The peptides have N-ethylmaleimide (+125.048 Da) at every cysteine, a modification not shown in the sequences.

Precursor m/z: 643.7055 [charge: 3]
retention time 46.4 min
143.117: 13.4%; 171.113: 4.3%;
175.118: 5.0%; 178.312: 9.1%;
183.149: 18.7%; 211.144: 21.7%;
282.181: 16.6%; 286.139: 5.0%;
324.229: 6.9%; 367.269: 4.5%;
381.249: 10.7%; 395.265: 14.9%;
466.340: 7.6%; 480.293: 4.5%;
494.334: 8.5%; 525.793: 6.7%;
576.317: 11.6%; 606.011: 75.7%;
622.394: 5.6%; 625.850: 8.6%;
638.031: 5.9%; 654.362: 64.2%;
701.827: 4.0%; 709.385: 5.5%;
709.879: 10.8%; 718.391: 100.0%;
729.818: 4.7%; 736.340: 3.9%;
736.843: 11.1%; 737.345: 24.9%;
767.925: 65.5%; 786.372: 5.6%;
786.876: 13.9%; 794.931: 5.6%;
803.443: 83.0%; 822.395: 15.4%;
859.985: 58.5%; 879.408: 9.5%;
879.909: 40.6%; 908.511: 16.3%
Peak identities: 175.118 [y1 +R], 525.793 [y9++], 576.317 [y10++ +T], 625.850 [y11++ +V], 654.362 [y12++ +G], 718.391 [y13++ +Q], 767.925 [y14++ +V], 803.443 [y15++ +A], 859.985 [y16++ +L], 908.511 [y17++ +P], 606.011 [y17+++], 211.144 [b2 +LP], 324.229 [b3 +L], 395.265 [b4 +A], 494.334 [b5 +V], 622.394 [b6 +Q], 709.385 [y13-H2O++], 709.879 [y13-NH3++], 794.931 [y15-NH3++], 183.149 [a2], 367.269 [a4], 466.340 [a5], 638.031 [parent-NH3+++], 143.117 [int(AV-CO)], 171.113 [int(AV)], 282.181 [int(PLA)], 381.249 [int(PLAV)]
Possible sequences:
1. LPLAVQGVTPTHRPSSLR (confidence 0.99)
Formula: C85H145N27O24
Calculated monoisotopic mass: 1928.0956 Da
Precursor mass error: -0.5 ppm
Backbone bonds with an ion: 10 of 17
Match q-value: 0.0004
Source protein: Uncharacterized protein (FGENESH: predicted gene_9.223, A0A0K3CP98)
Protein positions: 573-590
Protein's organism: Rhodotorula toruloides

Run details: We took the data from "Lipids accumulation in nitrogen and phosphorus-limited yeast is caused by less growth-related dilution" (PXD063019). The study covers Yarrowia lipolytica and Rhodotorula toruloides. Sample conditions: strain: IFO0880; material: cells; method: label-free data-dependent acquisition, Orbitrap Fusion Lumos. Digested with trypsin. Fragmentation type: HCD.